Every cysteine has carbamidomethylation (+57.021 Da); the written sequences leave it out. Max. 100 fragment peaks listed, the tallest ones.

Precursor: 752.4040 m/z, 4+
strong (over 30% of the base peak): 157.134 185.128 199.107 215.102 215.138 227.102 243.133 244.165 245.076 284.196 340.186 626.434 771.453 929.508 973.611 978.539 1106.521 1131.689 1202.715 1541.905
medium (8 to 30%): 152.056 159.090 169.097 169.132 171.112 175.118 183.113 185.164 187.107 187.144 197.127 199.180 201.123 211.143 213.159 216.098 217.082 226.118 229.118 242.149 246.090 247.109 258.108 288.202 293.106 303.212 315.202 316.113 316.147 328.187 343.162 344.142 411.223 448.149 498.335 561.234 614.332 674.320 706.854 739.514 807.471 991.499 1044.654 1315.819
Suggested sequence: MNSDILYTIVDEAPELASASFLPIIRK
Confidence: 0.99
Competing matches: -
Formula: C136H220N32O42S
Intensity explained: 40%
Backbone bonds with an ion: 14 of 26
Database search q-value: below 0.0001
Protein match: Isocitrate dehydrogenase [NADP] (icd, Q5LKR6)
Protein positions: 5-31
Residues whose order the peaks leave open: M1-N2, S3-D4, Y7-I9, V10-A13, P14-E15, S20-F21, P23-I25, R26-K27
Fragment annotation: b(2) at 246.090, y(2) at 303.212, internal DEA at 316.113, internal SDI at 316.147, internal IVD at 328.187, internal PEL at 340.186, internal VDE at 344.142, internal APEL at 411.223, b(4) at 448.149, b(5) at 561.234, y(5) at 626.434, b(6) at 674.320, y(6) at 739.514, y(14)++ at 771.453, y(8) at 973.611, y(18)++ at 978.539, y(9) at 1044.654, y(10) at 1131.689, y(11) at 1202.715, y(12) at 1315.819, y(14) at 1541.905

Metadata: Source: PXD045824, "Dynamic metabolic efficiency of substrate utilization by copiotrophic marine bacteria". Species listed for the study: Alteromonas macleodii and Ruegeria pomeroyi DSS-3. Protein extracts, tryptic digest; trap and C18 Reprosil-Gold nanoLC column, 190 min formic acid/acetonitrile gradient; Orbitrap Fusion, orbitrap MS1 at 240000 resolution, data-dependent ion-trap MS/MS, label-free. Conditions of this sample: strain: DSS-3; material: cells; medium: glucose + acetate. Digestion: trypsin. Instrument: Orbitrap Fusion.